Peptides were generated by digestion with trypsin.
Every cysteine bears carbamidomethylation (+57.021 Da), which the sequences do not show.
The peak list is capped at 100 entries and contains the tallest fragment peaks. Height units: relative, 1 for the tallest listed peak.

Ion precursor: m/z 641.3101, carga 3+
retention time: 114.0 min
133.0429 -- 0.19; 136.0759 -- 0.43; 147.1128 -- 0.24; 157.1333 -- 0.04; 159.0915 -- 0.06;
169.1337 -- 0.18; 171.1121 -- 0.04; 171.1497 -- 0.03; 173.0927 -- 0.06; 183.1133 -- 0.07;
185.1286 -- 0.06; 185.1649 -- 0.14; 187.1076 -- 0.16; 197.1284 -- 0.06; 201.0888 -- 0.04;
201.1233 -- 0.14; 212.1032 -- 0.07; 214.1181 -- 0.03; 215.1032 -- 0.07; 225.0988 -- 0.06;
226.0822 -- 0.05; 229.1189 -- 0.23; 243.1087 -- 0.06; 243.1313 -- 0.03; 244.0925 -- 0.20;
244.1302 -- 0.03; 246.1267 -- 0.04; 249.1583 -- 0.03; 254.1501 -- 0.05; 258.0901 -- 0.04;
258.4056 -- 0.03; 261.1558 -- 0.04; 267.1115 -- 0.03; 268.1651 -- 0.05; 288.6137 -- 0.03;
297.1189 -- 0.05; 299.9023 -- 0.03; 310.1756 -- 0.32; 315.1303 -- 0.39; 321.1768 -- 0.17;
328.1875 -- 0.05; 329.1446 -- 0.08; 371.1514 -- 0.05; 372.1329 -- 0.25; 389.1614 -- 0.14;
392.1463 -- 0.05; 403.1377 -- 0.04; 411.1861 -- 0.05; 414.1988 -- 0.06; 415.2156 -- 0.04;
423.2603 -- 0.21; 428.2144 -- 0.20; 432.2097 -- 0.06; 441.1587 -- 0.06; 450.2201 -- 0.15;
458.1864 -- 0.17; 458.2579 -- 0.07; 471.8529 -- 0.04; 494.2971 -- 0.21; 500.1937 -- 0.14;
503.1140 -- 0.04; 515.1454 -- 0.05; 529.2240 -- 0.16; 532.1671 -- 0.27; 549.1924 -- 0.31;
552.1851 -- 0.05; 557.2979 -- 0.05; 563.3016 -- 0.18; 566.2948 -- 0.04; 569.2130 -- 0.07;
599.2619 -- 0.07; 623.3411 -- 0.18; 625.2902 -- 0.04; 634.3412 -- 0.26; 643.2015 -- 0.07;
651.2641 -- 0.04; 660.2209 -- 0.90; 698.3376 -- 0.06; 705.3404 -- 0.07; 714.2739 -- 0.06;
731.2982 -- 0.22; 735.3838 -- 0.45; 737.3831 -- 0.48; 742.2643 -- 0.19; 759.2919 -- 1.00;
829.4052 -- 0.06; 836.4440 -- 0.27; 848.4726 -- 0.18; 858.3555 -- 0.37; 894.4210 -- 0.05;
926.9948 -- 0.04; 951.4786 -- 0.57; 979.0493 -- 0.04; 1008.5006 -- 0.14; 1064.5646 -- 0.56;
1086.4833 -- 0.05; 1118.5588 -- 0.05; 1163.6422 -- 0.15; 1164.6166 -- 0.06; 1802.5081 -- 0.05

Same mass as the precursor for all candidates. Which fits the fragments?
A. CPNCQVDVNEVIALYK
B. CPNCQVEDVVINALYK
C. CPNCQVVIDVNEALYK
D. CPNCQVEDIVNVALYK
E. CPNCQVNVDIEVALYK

Option C. Series b and y, matched ions: 10 for A, 10 for B, 17 for C, 10 for D and 10 for E.

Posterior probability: 0.99
What each peak is:
m/z 133.0429: a1+
m/z 136.0759: Y immonium
m/z 147.1128: y1+
m/z 157.1333: int AL-CO
m/z 173.0927: int EA-CO
m/z 185.1286: int AL
m/z 187.1076: int DV-CO
m/z 201.0888: int EA
m/z 201.1233: int ID-CO
m/z 212.1032: int PN
m/z 214.1181: int VN
m/z 215.1032: int DV
m/z 226.0822: int NE-H2O
m/z 229.1189: int ID
m/z 244.0925: int NE
m/z 258.0901: b2+
m/z 297.1189: int NEA-H2O
m/z 310.1756: y2+
m/z 315.1303: int NEA
m/z 328.1875: int VID
m/z 329.1446: int DVN
m/z 372.1329: b3+
m/z 403.1377: int NCQ
m/z 414.1988: int VNEA
m/z 423.2603: y3+
m/z 428.2144: int NEAL
m/z 458.1864: int DVNE
m/z 494.2971: y4+
m/z 500.1937: int PNCQ
m/z 515.1454: b4-NH3+
m/z 532.1671: b4+
m/z 599.2619: int PNCQV
m/z 623.3411: y5+
m/z 643.2015: b5-NH3+
m/z 660.2209: b5+
m/z 731.2982: a6+
m/z 737.3831: y6+
m/z 742.2643: b6-NH3+
m/z 759.2919: b6+
m/z 836.4440: y7+
m/z 858.3555: b7+
m/z 951.4786: y8+
m/z 1064.5646: y9+
m/z 1086.4833: b9+
m/z 1163.6422: y10+